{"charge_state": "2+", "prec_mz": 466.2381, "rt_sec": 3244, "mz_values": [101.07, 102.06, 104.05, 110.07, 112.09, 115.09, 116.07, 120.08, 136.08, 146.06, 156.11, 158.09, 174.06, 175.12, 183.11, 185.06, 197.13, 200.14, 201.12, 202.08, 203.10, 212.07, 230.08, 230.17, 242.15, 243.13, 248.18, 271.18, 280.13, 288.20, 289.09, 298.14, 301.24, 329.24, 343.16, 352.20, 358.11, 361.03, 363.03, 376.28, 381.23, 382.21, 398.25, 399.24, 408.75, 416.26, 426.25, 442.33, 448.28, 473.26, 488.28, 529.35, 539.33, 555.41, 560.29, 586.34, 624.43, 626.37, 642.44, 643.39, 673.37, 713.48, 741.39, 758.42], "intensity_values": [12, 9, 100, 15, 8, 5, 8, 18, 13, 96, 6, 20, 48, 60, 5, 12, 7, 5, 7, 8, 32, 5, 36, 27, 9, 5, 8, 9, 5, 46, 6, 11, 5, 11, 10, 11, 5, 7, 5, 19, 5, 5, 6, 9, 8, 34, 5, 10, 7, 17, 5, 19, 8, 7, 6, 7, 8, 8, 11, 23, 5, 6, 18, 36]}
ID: [Acetyl]-MDNIQIR [99%]
Modified residues: acetylation on the N-terminus
Backbone bonds with an ion: 6 of 6
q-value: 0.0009
Source protein: N-acetyltransferase 8 (nat8, I3KZF4)
Organism: Oreochromis niloticus
Peak assignments:
  101.07 Imm-Q
  104.05 Imm-M
  112.09 Imm-R-NH3
  146.06 a1
  158.09 y1-NH3
  174.06 b1
  175.12 y1
  202.08 internal DN-CO
  230.08 internal DN
  242.15 internal IQ
  271.18 y2-NH3
  288.20 y2
  289.09 b2
  343.16 internal DNI
  398.25 y3-H2O
  399.24 y3-NH3
  416.26 y3
  529.35 y4
  626.37 y5-NH3
  643.39 y5
  741.39 y6-NH3
  758.42 y6

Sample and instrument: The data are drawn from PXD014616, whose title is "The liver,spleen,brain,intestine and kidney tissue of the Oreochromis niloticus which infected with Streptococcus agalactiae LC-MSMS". Sample organism: Oreochromis niloticus niloticus. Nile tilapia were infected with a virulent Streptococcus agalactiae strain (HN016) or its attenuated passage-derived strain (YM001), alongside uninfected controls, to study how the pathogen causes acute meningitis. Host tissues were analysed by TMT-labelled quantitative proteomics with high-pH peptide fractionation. Conditions of this sample: fraction: 5. For digestion, trypsin was used. Instrument = Q Exactive; fragmentation = HCD.